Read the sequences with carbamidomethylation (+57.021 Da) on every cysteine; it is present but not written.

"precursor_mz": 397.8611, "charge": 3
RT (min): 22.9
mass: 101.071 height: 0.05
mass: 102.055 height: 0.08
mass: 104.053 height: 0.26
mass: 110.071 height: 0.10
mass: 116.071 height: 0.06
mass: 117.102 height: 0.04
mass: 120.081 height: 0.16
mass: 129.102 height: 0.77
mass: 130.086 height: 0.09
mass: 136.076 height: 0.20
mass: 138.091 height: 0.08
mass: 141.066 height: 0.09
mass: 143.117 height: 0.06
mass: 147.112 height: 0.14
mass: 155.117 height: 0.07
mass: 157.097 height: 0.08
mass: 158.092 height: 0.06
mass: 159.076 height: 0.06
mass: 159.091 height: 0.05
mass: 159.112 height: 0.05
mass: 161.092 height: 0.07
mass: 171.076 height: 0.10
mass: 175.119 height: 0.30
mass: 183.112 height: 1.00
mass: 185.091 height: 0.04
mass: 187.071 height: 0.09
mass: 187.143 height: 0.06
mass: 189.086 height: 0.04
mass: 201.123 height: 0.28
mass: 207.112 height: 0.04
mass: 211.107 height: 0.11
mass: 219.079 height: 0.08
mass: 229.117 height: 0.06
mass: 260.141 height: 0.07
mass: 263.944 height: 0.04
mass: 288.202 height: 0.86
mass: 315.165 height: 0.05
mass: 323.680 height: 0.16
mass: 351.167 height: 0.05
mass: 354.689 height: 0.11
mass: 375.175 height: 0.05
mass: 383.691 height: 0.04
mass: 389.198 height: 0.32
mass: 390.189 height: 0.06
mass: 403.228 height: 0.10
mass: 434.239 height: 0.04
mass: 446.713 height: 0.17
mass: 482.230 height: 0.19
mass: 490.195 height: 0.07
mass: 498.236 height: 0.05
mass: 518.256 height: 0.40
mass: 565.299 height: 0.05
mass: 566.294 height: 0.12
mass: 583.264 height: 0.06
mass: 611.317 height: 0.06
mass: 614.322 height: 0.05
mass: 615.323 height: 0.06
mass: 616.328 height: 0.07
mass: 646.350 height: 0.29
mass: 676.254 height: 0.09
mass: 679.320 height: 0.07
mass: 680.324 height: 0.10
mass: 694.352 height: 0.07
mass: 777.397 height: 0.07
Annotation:
- y_1 +R, 175.119
- y_2 +L, 288.202
- y_3 +D, 403.228
- y_4 +D, 518.256
- y_5 +K, 646.350
- y_5++, 323.680
- y_6 +M, 777.397
- y_6++, 389.198
- y_7++ +D, 446.713
- y_8++ +A, 482.230
- b_2 +EV, 229.117
- y_1-NH3, 158.092
- y_5-NH3++, 315.165
- b_2-H2O, 211.107
- a_1, 102.055
- a_2, 201.123
- internal-AD-CO, 159.076
- internal-AD, 187.071
- internal-MK, 260.141
- internal-DMKD, 490.195
- imm. M, 104.053
Assignment: EVADMKDDLR, probability 0.99
Formula: C48H82N14O19S; Calculated monoisotopic mass: 1190.5601 Da; Intensity explained: 46%; Cleavages seen: 8 of 9; Protein match: Cilia- and flagella-associated protein 263 (CFAP263, Q9H0I3); Residues: 107-116; Protein's organism: Homo sapiens; Precursor neutral mass: 1190.561 Da; Order not fixed by the main ion series: E1-V2

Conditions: Sample organism: Homo sapiens. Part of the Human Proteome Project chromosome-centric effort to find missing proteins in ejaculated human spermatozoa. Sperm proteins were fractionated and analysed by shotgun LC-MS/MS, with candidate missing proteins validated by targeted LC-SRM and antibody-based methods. Sample conditions: material: ejaculated spermatozoa. Digestion protease: trypsin. Fragmentation type: HCD.